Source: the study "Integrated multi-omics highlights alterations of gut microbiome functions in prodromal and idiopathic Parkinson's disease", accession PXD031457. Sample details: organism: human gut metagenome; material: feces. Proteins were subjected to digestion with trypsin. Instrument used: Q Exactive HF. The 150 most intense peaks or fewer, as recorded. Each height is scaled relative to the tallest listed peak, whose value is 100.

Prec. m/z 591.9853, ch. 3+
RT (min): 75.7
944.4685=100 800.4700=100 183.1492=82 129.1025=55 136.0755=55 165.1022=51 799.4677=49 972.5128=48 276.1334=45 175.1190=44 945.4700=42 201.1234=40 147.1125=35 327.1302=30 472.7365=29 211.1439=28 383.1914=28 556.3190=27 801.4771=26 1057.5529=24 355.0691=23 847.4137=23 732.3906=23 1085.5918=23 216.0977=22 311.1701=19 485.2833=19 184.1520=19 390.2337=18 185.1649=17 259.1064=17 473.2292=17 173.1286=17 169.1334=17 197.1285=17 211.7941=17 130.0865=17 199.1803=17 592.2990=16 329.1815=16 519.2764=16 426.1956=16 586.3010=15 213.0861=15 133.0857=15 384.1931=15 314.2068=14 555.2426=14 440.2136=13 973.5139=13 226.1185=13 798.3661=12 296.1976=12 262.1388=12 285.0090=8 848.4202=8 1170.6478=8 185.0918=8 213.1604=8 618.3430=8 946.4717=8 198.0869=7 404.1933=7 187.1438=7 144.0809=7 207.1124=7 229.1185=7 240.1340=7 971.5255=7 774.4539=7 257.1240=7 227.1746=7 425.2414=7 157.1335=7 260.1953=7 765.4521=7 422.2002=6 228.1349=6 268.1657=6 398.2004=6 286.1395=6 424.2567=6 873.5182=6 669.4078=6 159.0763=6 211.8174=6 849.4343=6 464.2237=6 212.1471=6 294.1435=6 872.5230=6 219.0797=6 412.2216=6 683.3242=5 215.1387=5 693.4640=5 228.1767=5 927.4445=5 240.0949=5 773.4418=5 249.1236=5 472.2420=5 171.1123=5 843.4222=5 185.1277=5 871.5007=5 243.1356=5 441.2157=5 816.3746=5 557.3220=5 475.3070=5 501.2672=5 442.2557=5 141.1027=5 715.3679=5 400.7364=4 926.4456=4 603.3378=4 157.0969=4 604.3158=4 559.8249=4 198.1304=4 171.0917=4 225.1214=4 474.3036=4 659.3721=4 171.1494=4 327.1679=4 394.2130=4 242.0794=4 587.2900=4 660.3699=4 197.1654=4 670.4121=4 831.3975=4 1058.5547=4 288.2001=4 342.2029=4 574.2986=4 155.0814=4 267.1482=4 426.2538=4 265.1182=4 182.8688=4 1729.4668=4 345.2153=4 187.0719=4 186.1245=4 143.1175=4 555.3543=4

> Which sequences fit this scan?
- FQQSILLPDNVEKDK - 0.99

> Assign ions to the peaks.
129.1025 y(1)-18, 130.0865 y(1)-17, 147.1125 y(1), 259.1064 b(2)-17, 262.1388 y(2), 276.1334 b(2), 296.1976 internal-SIL-18, 311.1701 internal-QSI-18, 314.2068 internal-SIL, 327.1302 internal-PDN, 329.1815 internal-QSI, 390.2337 y(3), 404.1933 b(3), 426.1956 internal-PDNV, 440.2136 internal-LPDN, 441.2157 internal-LPDN iso1, 464.2237 y(8)-17^2, 472.2420 internal-VEKD, 472.7365 y(8)^2, 501.2672 y(4)-18, 519.2764 y(4), 555.2426 internal-PDNVE, 618.3430 y(5), 683.3242 internal-PDNVEK, 715.3679 y(6)-17, 732.3906 y(6), 847.4137 y(7), 848.4202 y(7) iso1, 849.4343 y(7) iso2, 927.4445 y(8)-17, 944.4685 y(8), 945.4700 y(8) iso1, 946.4717 y(8) iso2, 1057.5529 y(9), 1058.5547 y(9) iso1

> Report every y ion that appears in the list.
y1, y2, y3, y4, y5, y6, y7, y8 and y9.

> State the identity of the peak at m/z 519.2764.
The peak at m/z 519.2764 is y(4): the last 4 residues (EKDK), charge 1+.